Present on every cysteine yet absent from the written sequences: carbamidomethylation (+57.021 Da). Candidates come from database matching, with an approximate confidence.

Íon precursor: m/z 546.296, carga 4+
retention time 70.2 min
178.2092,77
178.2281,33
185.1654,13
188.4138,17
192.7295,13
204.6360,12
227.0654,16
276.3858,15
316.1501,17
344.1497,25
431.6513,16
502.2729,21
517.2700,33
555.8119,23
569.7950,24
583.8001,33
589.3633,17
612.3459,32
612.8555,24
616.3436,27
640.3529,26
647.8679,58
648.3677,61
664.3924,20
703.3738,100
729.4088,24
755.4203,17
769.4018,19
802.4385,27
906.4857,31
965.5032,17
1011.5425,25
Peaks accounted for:
517.2700 y4
616.3436 y5 +V
703.3738 y6 +S
802.4385 y7 +V
906.4857 b7
502.2729 b8²⁺ +P
583.8001 b9²⁺ +Y
640.3529 b10²⁺ +L
Call: K[GG]GHQLLDPYLTVSVDQVR
Confidence: 0.90
Molecular formula: C96H156N28O30
Bond coverage: 8 of 17
Protein: Protein kinase C eta type (PRKCH, P24723)
Location: 36-53
Species: Homo sapiens
Observed mass: 2181.155 Da
Residues whose order the peaks leave open: K1-D7, D15-R18

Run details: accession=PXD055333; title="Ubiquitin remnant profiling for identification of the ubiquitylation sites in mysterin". The sample was taken from Homo sapiens. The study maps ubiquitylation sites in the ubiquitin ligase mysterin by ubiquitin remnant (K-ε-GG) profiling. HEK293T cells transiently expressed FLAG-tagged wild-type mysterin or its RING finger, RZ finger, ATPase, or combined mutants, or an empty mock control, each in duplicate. Recorded for this sample: strain: HEK293T; material: cells; genotype: mysterin wild type overexpression; extract: K-ε-GG ubiquitin remnant peptide enrichment. Peptides were generated by digestion with trypsin. Data were collected with HCD fragmentation on Orbitrap Fusion Lumos.